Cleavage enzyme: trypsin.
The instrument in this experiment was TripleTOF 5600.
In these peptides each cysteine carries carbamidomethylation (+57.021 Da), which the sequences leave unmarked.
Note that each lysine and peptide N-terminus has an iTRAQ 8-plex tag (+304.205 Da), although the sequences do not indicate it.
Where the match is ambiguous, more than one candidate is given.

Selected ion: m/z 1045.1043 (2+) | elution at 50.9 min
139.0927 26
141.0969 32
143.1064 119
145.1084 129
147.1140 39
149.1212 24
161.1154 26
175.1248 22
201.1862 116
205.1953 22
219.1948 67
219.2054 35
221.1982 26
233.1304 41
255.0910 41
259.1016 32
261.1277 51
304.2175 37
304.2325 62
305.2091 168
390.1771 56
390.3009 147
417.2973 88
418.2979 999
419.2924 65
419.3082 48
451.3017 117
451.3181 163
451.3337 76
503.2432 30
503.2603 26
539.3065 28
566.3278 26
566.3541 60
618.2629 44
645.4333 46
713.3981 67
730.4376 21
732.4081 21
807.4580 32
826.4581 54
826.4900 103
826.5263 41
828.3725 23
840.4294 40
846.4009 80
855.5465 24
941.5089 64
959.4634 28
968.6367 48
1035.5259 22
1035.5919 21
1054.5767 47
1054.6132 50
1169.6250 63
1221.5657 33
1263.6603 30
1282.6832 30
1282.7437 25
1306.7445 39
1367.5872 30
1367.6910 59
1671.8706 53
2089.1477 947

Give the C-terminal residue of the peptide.
Lysine, K.

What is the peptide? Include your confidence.
IPYEIDIDLFDK
Confidence in the match: firm
Also possible: none

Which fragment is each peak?
390.3009 a(1) | 418.2979 b(1) | 451.3181 y(1) | 566.3541 y(2) | 807.4580 b(4) | 826.4900 y(4) | 941.5089 y(5) | 1054.6132 y(6) | 1169.6250 y(7) | 1263.6603 b(8) | 1282.7437 y(8) | 1671.8706 y(11)

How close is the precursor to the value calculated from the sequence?
We calculate m/z 1045.0875, so the error is +16.1 ppm.

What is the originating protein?
Co-chaperone protein p23 (Ahy_A09g041594, A0A445BD75), residues 60 to 71; it is shared, with other genes numbering 1.

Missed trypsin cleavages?
There are none.